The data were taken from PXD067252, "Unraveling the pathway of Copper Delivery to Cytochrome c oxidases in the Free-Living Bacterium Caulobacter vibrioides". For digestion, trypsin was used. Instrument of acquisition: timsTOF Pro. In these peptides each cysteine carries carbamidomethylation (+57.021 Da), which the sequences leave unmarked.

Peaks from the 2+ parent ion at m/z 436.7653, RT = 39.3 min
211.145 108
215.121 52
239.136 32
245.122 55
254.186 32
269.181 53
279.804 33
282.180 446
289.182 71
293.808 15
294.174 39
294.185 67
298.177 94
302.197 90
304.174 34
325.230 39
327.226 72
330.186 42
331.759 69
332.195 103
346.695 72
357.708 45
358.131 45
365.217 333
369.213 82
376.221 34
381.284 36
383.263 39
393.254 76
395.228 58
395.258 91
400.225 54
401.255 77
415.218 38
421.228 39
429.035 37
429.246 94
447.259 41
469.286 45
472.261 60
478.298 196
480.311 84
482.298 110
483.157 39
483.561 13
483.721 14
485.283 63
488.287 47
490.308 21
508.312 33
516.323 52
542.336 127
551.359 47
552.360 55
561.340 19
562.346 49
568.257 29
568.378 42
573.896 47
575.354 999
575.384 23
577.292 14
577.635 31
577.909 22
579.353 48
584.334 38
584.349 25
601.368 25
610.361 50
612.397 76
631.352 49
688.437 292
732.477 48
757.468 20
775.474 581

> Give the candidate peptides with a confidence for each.
PSLPLAFK
Posterior probability: 99%

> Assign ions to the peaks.
211.145 = internal LP | 282.180 = internal PLA | 294.185 = y2 | 298.177 = b3 | 332.195 = internal LAF | 365.217 = y3 | 395.228 = b4 | 429.246 = internal PLAF | 478.298 = y4 | 490.308 = b5-H2O | 508.312 = b5 | 561.340 = b6-H2O | 575.354 = y5 | 579.353 = b6 | 688.437 = y6 | 757.468 = y7-H2O | 775.474 = y7

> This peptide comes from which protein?
Cro/CI-family transcriptional regulator (CCNA_02315, A0A0H3C8R8), residues 40 to 47.

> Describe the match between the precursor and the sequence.
Theoretical m/z = 436.7656, thus error = -0.8 ppm.